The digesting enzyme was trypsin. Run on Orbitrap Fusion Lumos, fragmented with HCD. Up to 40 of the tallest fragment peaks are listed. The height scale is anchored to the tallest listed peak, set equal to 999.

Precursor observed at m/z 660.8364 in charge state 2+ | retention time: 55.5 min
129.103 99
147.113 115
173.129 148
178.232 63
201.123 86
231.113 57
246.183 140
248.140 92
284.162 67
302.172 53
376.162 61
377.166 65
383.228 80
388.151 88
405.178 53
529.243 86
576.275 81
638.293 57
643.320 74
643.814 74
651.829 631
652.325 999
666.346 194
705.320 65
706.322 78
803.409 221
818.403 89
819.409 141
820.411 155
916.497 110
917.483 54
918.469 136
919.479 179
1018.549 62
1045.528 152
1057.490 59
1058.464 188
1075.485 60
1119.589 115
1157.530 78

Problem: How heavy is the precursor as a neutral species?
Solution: Mass (neutral) 1319.658 Da, computed as (m/z − 1.00728) × 2.

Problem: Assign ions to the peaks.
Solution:
147.11: y1 +K
246.18: y2 +V
666.35: y5 +YQE
803.41: y6 +H
916.50: y7 +L
1045.53: y8 +E
405.18: b3 +QFE
1075.49: b8
129.10: y1-H2O
388.15: b3-NH3
638.29: b5-NH3
1057.49: b8-H2O
1058.46: b8-NH3
529.24: b8-H2O^2
1157.53: b9-NH3
248.14: a2
651.83: parent-H2O^2
652.33: parent-NH3^2

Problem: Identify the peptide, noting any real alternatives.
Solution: QFELHYQEVK
Confidence: very high
Not ruled out: none